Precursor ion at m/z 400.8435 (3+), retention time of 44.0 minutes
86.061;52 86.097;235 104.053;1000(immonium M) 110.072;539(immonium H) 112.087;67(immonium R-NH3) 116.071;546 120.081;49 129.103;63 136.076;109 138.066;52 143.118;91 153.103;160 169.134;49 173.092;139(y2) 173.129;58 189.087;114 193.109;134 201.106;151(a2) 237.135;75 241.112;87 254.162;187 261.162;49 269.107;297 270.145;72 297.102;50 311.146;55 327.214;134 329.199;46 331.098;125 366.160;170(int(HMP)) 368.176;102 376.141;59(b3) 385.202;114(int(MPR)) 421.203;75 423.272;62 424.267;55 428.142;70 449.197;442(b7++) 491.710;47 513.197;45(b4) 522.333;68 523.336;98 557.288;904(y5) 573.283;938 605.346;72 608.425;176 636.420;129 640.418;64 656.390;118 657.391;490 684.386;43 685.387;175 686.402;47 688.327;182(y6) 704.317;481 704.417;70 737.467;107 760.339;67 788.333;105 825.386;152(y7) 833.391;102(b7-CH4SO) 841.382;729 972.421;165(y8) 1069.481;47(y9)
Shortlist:
1. MPM[Oxidation]HMPRMPG, 75%
2. M[Oxidation]PMHMPRMPG, 15%
From protein: Enamelin (ENAM, Q9NRM1); Taxon: Homo sapiens; Observed mass: 1199.509 Da

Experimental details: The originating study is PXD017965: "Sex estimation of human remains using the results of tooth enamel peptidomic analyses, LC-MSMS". Source species: Homo sapiens. Sample details: material: tooth enamel (archaeological remains). The analysis was done without digesting the sample with a protease. Which instrument? Q Exactive.